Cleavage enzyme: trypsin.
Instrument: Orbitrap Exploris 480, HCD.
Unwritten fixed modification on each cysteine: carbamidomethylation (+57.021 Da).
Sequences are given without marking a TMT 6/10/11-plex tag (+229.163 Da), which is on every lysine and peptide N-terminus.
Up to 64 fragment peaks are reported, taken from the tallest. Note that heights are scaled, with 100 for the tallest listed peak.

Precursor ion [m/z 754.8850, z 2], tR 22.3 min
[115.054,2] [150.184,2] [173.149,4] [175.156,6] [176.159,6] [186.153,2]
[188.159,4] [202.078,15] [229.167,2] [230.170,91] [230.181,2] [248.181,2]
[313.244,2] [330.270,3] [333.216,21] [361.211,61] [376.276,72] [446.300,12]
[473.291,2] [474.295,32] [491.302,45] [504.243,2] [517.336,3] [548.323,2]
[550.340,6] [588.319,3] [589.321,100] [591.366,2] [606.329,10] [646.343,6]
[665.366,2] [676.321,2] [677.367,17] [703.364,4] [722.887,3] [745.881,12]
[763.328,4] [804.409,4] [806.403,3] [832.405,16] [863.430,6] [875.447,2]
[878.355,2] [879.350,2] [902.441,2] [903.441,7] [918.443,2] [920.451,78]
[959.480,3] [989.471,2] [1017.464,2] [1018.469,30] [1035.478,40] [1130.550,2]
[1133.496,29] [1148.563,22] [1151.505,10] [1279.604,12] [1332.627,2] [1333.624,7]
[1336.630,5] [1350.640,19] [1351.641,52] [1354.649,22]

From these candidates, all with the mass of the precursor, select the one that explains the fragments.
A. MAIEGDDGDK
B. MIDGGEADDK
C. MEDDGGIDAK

Answer: B, MIDGGEADDK. Matched b and y ions by option: 7 for A, 18 for B and 4 for C.

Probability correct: 99%
Annotation: 376.276 (y1); 491.302 (y2); 606.329 (y3); 677.367 (y4); 806.403 (y5); 863.430 (y6); 920.451 (y7); 1035.478 (y8); 1148.563 (y9); 361.211 (b1); 474.295 (b2); 589.321 (b3); 646.343 (b4); 703.364 (b5); 832.405 (b6); 903.441 (b7); 1018.469 (b8); 1133.496 (b9); 473.291 (y2-H2O); 588.319 (y3-H2O); 902.441 (y7-H2O); 1017.464 (y8-H2O); 1130.550 (y9-H2O); 333.216 (a1); 446.300 (a2); 804.409 (a6); 875.447 (a7); 745.881 (p-H2O++); 230.170 (whole tag)